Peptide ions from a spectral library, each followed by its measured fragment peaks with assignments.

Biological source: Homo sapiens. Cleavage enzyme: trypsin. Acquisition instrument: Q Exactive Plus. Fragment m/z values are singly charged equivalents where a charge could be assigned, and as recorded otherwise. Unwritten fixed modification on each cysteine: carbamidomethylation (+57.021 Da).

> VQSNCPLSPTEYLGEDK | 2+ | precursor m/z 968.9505
134.993 = 3.63
136.075 = 9.41 imm. Y
138.054 = 2.61
147.112 = 3.28 y1
159.077 = 2.09
160.041 = 4.44
169.132 = 1.67
175.118 = 2.73
176.019 = 6.85
178.052 = 39.43
183.148 = 1.56
189.963 = 2.26
198.086 = 2.34
199.107 = 2.72 internal PT
200.138 = 3.08 a2
202.081 = 5.11 internal SN
204.085 = 4.13
210.024 = 100.00
210.896 = 1.60
211.106 = 7.31 b2-NH3
212.020 = 4.41
219.109 = 1.73
227.101 = 3.95
228.133 = 31.54 b2
229.443 = 1.52
230.264 = 3.95
244.129 = 1.63 y2-H2O
262.138 = 4.06 y2
275.078 = 4.58 internal NC
298.138 = 2.76 b3-NH3
298.173 = 1.99 internal PLS
315.163 = 3.95 b3
330.139 = 3.02 internal QSN
362.110 = 10.16 internal SNC
369.175 = 1.95
371.172 = 1.97 internal CPL
394.162 = 1.88
396.141 = 2.68
411.194 = 2.02 b4-H2O
448.201 = 17.35 y4
472.161 = 1.79
473.143 = 2.01
481.201 = 3.08
491.209 = 2.91 internal PTEY
513.313 = 11.21
561.284 = 7.42 y5
589.238 = 3.00 b5
590.240 = 4.26
724.344 = 11.09 y6
780.355 = 2.12
853.383 = 4.97 y7
905.383 = 2.87
943.428 = 2.83
1051.489 = 68.99 y9
1090.516 = 2.00
1128.510 = 1.99
1129.489 = 2.01
1138.518 = 31.67 y10
1348.660 = 58.45 y12
1350.654 = 19.13
1509.688 = 5.43
1623.756 = 3.24
1710.755 = 11.04
1882.473 = 2.46
Confidence: firm

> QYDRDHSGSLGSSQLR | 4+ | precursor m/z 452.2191
129.066 = 10.86
129.102 = 27.81
136.076 = 38.50 imm. Y
141.066 = 13.23
145.061 = 13.26 internal SG
155.081 = 18.87
156.077 = 14.77
158.092 = 27.27 y1-NH3
159.076 = 78.66
160.043 = 38.89
173.128 = 19.48
175.119 = 69.34 y1
176.103 = 33.62
178.053 = 100.00
181.060 = 15.86
186.088 = 12.12
187.071 = 14.69
209.055 = 23.01
210.025 = 80.66
226.119 = 11.94
241.997 = 30.91
244.165 = 12.89
247.107 = 21.41
252.035 = 16.97
268.165 = 11.15
271.173 = 24.73 y2-NH3
288.203 = 67.68 y2
292.093 = 11.79
298.139 = 20.24
382.208 = 22.89
399.234 = 52.15 y3-NH3
416.261 = 67.19 y3
435.111 = 14.28
471.194 = 22.64 b8-H2O 2+
500.713 = 14.36
503.295 = 70.85 y4
505.708 = 28.08
514.713 = 44.60 b9-H2O 2+
554.306 = 19.36
590.329 = 25.54 y5
629.335 = 15.69 y6-H2O
647.348 = 25.32 y6
661.257 = 18.12 b5-NH3
678.282 = 11.44 b5
705.315 = 13.29
752.309 = 11.43
770.320 = 66.06
798.318 = 40.06 b6-NH3
815.339 = 16.77 b6
867.339 = 16.78
885.348 = 20.61 b7-NH3
924.359 = 41.38
942.373 = 40.14 b8-NH3
959.397 = 15.76 b8
983.399 = 18.27
991.613 = 18.76
993.383 = 21.08
1001.409 = 45.17
1011.396 = 87.21
1018.432 = 12.96 a9
1029.408 = 82.91 b9-NH3
1046.429 = 42.21 b9
1173.687 = 12.46
1190.708 = 23.63
Confidence: firm